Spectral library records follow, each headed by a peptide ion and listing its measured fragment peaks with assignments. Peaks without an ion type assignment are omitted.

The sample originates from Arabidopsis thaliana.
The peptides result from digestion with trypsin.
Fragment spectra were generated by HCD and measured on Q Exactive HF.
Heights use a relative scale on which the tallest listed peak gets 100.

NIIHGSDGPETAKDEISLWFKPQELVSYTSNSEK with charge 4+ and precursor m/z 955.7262
110.0717 22 H immonium
120.0809 14 F immonium
129.1024 100 y1-H2O
147.1129 17 y1
159.0914 13 W immonium
200.1392 79 a2
228.1344 84 b2
276.1717 24 internal FK
341.2178 35 b3
478.2775 46 b4
564.2628 12 y5
665.3117 21 y6
718.3491 16 b14++
737.3574 40 b7
741.3613 59 y13++
782.8703 23 b15++
805.4100 22 y14++
828.3709 21 y7
839.4119 28 b16++
870.6744 27 y31++++
870.9219 37 y31++++ M+1
871.1693 40 y31++++ M+2
878.9369 18 y15++
898.9417 29 y32++++
899.1898 61 y32++++ M+1
899.4391 50 y32++++ M+2
915.4061 60 y8
930.4611 21 b18-H2O++
939.4663 27 b18++
951.2236 23 parent-H2O++++
951.4688 52 parent-NH3++++
951.7184 71 parent-NH3++++ M+1
971.9827 26 y16++
1014.4783 24 y9
1020.4777 20 b10
1028.5209 41 y17++
1032.5120 18 b19++
1072.0426 35 y18++
1106.0364 26 b20++
1114.8729 42 y30+++
1121.5195 13 b11
1128.5824 23 y19++
1160.5574 60 y31+++
1170.0938 14 b21++
1192.5715 28 b12
1198.2488 28 y32+++
1250.6115 26 y21++
1481.7166 67 y13
Conf.: 0.99